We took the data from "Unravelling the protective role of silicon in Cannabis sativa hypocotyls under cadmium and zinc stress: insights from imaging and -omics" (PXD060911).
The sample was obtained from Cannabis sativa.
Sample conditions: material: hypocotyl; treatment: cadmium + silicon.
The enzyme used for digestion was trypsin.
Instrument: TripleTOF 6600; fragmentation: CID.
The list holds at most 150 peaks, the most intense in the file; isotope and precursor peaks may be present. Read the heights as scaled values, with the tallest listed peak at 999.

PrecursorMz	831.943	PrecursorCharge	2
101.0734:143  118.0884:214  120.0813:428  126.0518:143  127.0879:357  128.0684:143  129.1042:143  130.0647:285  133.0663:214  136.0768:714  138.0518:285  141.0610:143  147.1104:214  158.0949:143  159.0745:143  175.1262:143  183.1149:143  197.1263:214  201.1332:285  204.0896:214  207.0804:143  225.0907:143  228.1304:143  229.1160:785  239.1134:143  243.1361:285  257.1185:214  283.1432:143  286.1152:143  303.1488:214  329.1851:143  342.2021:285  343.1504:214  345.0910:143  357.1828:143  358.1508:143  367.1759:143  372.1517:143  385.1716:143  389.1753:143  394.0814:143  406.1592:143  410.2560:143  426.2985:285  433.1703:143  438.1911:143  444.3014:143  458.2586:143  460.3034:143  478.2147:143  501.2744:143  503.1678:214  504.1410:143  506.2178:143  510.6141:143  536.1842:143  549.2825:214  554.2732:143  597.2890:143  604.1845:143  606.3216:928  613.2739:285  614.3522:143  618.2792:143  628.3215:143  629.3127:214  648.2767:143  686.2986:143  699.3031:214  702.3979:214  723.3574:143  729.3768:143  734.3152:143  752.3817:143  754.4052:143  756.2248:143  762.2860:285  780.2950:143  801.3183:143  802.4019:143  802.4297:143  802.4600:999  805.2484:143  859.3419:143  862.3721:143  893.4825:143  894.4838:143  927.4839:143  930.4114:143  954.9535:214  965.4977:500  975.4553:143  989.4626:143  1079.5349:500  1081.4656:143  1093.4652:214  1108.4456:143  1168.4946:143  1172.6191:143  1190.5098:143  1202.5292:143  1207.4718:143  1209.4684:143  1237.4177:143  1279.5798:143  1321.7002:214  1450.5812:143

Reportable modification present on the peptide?
None to report.

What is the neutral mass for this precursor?
1661.871 Da, i.e. (m/z − 1.00728) × 2.

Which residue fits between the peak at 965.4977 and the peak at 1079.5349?
Spacing 114.0372 -> asparagine (N), residue mass 114.0429.

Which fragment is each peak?
147.1104	y1 +K
606.3216	y6
802.4600	y8 +PV
965.4977	y9 +Y
1079.5349	y10 +N
1321.7002	y12 +EI
229.1160	b2 +DL
342.2021	b3 +L
120.0813	imm F
136.0768	imm Y

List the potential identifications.
1. DLLEINYPVGPFGTK 0.99